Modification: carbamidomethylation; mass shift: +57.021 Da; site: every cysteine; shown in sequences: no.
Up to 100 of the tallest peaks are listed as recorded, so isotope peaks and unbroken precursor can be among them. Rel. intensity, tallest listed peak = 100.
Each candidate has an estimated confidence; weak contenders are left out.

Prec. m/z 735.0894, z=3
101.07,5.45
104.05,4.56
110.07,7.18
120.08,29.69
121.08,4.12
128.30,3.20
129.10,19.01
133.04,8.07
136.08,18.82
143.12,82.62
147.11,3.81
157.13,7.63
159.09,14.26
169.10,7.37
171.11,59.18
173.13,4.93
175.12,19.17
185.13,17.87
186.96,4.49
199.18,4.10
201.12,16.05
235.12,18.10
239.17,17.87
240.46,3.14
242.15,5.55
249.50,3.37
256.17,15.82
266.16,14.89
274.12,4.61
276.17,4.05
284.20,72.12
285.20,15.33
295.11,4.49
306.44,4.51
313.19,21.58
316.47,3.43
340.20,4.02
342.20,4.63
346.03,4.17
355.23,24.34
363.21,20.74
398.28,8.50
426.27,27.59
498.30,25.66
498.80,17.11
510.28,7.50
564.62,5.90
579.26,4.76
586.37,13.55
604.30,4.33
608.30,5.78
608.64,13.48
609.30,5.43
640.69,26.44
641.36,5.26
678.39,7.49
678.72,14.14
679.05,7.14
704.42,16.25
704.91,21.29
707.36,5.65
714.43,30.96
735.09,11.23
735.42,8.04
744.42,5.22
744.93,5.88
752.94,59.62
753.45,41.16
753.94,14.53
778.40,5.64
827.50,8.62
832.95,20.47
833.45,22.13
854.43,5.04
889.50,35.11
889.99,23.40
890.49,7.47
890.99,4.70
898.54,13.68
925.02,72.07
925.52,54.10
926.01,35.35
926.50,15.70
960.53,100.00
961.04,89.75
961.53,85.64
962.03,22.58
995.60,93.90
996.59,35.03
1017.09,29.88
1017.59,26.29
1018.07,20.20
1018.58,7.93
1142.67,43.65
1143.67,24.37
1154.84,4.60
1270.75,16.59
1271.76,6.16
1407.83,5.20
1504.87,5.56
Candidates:
1. GLIAALCPHKFPALQNLALR (high)
Elemental formula: C101H167N29O24S; Mass error: +0.2 ppm; Explained intensity: 83%; Measured neutral mass: 2202.246 Da
Peak labels: 101.07 -> Imm-Q, 110.07 -> Imm-H, 120.08 -> Imm-F, 121.08 -> Imm-F iso1, 133.04 -> Imm-C(cam), 143.12 -> a2, 157.13 -> internal-IA-CO, 169.10 -> internal-PA, 171.11 -> b2, 175.12 -> y1, 185.13 -> internal-IA, 235.12 -> internal-PH, 242.15 -> internal-LQ, 256.17 -> internal-IAA, 266.16 -> internal-HK, 274.12 -> internal-LC, 284.20 -> b3, 313.19 -> internal-ALQ, 355.23 -> b4, 363.21 -> internal-PHK, 398.28 -> a5, 426.27 -> b5, 498.30 -> y9++, 498.80 -> y9++ iso1, 586.37 -> y5, 640.69 -> y17+++, 678.39 -> y18+++, 678.72 -> y18+++ iso1, 679.05 -> y18+++ iso2, 704.42 -> y12++, 704.91 -> y12++ iso1, 714.43 -> y6, 735.09 -> precursor+++, 735.42 -> precursor+++ iso1, 744.42 -> y13-NH3++, 752.94 -> y13++, 753.45 -> y13++ iso1, 827.50 -> y7, 832.95 -> y14++, 833.45 -> y14++ iso1, 889.50 -> y15++, 898.54 -> y8, 925.02 -> y16++, 925.52 -> y16++ iso1, 926.01 -> y16++ iso2, 960.53 -> y17++, 961.04 -> y17++ iso1, 961.53 -> y17++ iso2, 962.03 -> y17++ iso3, 995.60 -> y9, 996.59 -> y9 iso1, 1017.09 -> y18++, 1017.59 -> y18++ iso1, 1142.67 -> y10, 1143.67 -> y10 iso1, 1270.75 -> y11, 1271.76 -> y11 iso1, 1407.83 -> y12, 1504.87 -> y13

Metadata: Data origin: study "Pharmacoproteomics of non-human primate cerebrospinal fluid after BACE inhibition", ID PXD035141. The origin of the sample is Macaca mulatta. The sample: material: cerebrospinal fluid. Protein digestion was performed with trypsin. Which instrument and fragmentation? Q Exactive and HCD.